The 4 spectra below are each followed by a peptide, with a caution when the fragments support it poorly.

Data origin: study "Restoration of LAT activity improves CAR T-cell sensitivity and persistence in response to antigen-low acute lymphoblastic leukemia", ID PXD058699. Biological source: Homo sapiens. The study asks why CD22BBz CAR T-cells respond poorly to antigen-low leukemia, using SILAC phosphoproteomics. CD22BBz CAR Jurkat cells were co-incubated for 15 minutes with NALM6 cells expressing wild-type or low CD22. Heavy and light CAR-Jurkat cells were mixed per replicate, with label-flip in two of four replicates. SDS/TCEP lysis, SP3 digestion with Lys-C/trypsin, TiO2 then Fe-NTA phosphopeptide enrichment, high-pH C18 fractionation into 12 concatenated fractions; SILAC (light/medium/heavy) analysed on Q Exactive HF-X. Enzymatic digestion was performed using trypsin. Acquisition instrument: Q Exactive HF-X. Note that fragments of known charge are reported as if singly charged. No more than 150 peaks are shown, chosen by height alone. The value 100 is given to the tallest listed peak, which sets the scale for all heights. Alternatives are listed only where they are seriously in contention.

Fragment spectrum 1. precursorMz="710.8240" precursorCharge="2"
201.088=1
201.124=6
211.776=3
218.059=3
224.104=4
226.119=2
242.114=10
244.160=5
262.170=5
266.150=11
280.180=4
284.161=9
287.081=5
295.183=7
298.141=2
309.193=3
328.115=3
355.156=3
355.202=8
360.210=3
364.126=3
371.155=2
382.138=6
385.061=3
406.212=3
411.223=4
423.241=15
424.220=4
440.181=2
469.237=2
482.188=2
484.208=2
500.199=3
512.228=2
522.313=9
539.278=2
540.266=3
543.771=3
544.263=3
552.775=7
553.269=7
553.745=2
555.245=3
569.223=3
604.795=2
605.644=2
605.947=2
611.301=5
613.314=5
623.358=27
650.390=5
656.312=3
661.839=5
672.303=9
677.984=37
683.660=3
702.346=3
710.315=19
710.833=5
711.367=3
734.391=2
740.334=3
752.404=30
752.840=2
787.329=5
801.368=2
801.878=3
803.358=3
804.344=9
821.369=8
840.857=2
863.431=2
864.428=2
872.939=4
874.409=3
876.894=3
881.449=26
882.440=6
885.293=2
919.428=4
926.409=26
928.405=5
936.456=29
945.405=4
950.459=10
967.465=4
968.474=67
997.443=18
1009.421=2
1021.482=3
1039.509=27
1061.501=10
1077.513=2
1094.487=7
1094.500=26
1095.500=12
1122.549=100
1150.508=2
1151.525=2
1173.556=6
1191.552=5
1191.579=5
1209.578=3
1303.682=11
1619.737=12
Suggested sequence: LST[+79.9663]ASEETVQNR[+6.0201]
Assignment confidence: 0.85
Other possibilities: LS[+79.9663]TASEETVQNR[+6.0201] [0.10]
The doubt is over which residue is modified.
Mods: phosphorylation on T3 and a heavy SILAC label on R12 | Mass error: -0.3 ppm | Share of listed intensity explained: 44% | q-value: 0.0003 | Stretches of unproven order: L1-S2, N11-R12
Peaks accounted for (top candidate): 201.124 b2 | 284.161 b3-H3PO4 | 295.183 y2 | 355.202 b4-H3PO4 | 364.126 b3-H2O | 382.138 b3 | 406.212 y3-NH3 | 423.241 y3 | 522.313 y4 | 623.358 y5 | 661.839 p-H3PO4++ | 710.833 p++ | 734.391 y6-H2O | 752.404 y6 | 801.368 b8-H3PO4 | 863.431 y7-H2O | 881.449 y7 | 882.440 y7 13C | 950.459 y8-H2O | 968.474 y8 | 1039.509 y9 | 1122.549 y10-H3PO4 | 1209.578 y11-H3PO4

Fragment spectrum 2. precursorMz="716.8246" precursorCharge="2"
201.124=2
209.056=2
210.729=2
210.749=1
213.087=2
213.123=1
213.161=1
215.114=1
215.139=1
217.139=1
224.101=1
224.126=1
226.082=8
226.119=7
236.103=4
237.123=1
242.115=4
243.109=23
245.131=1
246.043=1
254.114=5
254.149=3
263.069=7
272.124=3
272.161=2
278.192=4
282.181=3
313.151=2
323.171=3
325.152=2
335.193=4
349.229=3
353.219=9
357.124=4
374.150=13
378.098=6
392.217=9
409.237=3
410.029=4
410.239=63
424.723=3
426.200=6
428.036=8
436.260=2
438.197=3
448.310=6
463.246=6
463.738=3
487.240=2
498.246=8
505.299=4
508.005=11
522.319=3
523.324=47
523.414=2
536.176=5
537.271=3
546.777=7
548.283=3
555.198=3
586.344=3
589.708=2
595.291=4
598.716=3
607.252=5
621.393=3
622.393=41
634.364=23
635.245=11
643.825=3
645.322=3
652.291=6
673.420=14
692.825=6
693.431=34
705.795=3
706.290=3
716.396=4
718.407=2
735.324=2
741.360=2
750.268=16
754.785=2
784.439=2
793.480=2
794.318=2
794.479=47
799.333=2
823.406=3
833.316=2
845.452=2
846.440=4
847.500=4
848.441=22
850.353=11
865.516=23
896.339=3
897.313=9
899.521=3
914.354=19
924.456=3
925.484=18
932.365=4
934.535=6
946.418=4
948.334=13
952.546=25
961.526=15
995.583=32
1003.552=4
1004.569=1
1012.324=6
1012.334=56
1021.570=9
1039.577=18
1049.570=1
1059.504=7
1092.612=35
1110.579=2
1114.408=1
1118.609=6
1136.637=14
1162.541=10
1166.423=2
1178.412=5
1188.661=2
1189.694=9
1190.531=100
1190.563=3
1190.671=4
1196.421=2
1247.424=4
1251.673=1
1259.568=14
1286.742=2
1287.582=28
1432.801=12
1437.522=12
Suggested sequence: NQMLMT[+79.9663]PTSAPR[+6.0201]
Assignment confidence: 0.99
Mods: phosphorylation on T6 and a heavy SILAC label on R12 | Mass error: -0.0 ppm | Share of listed intensity explained: 20% | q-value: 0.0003 | Stretches of unproven order: N1-Q2, M5-T6, P11-R12
Peaks accounted for: 215.114 a2 | 226.082 b2-NH3 | 243.109 b2 | 278.192 y2 | 349.229 y3 | 357.124 b3-NH3 | 374.150 b3 | 424.723 y8-H3PO4++ | 436.260 y4 | 487.240 b4 | 634.364 y6 | 848.441 y8-H3PO4 | 896.339 b7 | 946.418 y8 | 961.526 y9-H3PO4 | 1059.504 y9 | 1190.531 y10

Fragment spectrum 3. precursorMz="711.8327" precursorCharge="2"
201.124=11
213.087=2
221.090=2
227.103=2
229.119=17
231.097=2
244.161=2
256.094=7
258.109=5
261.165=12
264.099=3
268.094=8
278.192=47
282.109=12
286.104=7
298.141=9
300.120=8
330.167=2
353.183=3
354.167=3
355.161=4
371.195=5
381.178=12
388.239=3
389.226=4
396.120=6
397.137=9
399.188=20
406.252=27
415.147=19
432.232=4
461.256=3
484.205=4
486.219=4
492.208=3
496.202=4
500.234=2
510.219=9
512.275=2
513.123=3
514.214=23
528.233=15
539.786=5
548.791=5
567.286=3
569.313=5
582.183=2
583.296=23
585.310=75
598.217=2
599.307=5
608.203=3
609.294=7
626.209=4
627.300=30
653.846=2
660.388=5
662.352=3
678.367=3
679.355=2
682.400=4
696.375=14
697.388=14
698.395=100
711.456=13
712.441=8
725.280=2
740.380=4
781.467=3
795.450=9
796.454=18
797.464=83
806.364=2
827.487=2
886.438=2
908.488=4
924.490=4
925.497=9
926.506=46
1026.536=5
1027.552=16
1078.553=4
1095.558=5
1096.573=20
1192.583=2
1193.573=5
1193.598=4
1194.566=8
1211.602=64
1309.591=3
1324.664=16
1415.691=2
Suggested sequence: no peptide assigned

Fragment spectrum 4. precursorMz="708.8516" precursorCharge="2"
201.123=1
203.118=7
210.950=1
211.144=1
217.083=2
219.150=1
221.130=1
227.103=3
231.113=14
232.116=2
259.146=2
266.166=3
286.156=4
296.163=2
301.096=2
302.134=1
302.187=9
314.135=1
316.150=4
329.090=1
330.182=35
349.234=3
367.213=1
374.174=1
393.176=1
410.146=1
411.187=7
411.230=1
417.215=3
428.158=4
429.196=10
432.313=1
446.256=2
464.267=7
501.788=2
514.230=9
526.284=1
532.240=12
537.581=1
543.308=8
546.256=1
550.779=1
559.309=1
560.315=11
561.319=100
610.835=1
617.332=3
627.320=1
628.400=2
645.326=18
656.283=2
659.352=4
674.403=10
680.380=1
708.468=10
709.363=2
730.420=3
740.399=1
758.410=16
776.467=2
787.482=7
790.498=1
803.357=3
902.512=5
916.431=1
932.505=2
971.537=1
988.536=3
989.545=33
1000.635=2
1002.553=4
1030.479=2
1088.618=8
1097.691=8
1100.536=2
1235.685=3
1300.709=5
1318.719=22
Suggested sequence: T[+79.9663]FVSDLLPPTDK[+4.0251]
Assignment confidence: 0.99
Mods: phosphorylation on T1 and a SILAC label on K12 | Mass error: -0.1 ppm | Share of listed intensity explained: 67% | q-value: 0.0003 | Stretches of unproven order: D11-K12
Peaks accounted for: 211.144 internal LP | 217.083 internal TD | 231.113 b2-H3PO4 | 232.116 b2-H3PO4 13C | 266.166 y2 | 296.163 internal PPT | 301.096 a2 | 302.134 internal VSD | 314.135 internal PTD | 316.150 internal SDL | 329.090 b2 | 330.182 b3-H3PO4 | 367.213 y3 | 410.146 b3-H2O | 411.187 internal PPTD | 417.215 b4-H3PO4 | 428.158 b3 | 446.256 y4-H2O | 464.267 y4 | 532.240 b5-H3PO4 | 543.308 y5-H2O | 561.319 y5 | 645.326 b6-H3PO4 | 674.403 y6 | 758.410 b7-H3PO4 | 787.482 y7 | 902.512 y8 | 971.537 y9-H2O | 989.545 y9 | 1088.618 y10 | 1235.685 y11